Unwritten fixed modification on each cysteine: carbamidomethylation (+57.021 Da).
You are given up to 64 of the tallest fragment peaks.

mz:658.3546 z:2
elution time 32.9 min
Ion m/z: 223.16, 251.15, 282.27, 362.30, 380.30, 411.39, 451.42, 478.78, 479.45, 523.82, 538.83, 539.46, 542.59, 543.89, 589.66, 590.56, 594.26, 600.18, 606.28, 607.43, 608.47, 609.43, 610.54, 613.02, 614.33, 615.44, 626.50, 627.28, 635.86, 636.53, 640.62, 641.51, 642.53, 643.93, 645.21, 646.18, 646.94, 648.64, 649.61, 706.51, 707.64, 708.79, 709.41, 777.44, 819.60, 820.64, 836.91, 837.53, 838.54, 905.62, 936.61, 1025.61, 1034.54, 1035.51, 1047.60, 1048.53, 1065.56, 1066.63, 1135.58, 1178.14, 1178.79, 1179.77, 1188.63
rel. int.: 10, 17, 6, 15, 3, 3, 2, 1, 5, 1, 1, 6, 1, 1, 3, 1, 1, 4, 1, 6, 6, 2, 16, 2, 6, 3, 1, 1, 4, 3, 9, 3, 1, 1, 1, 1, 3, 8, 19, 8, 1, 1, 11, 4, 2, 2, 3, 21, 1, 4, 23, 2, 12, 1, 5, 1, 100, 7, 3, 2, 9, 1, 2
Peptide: HIEVQVAQETR[Label:13C(6)]
Match probability: 0.99
Modifications: a heavy SILAC label on R11; Formula: C49[13C]6H92N18O19; Theoretical neutral mass: 1314.6987 Da; Precursor error: -3.1 ppm; Matched intensity: 79%; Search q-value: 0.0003
What each peak is: y2 = 282.27; y3 = 411.39; y4 = 539.46; y5 = 610.54; y6 = 709.41; y7 = 837.53; y8 = 936.61; y9 = 1065.56; y10 = 1178.79; b2 = 251.15; b3 = 380.30; b4 = 479.45; b5 = 607.43; b6 = 706.51; b7 = 777.44; b8 = 905.62; b9 = 1034.54; b10 = 1135.58; y7-NH3 = 820.64; y9-H2O = 1047.60; b3-H2O = 362.30; a2 = 223.16; parent-H2O++ = 649.61; b6 M+1 = 707.64; y7 M+1 = 838.54; b9 M+1 = 1035.51; y9 M+1 = 1066.63; y10 M+1 = 1179.77

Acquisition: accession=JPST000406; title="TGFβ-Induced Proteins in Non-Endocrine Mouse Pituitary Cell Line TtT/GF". Sample from Mus musculus. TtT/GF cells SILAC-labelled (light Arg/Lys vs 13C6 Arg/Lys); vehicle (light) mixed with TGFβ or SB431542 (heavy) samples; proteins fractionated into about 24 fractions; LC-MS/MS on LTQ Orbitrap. Conditions of this sample: strain: TtT/GF; material: cultured cells; silac mix: vehicle (light) and TGFβ (heavy); fraction: fraction 6. The proteins underwent trypsin digestion. Run on LTQ Orbitrap. Low-resolution MS/MS; allow 0.5 m/z on fragment masses.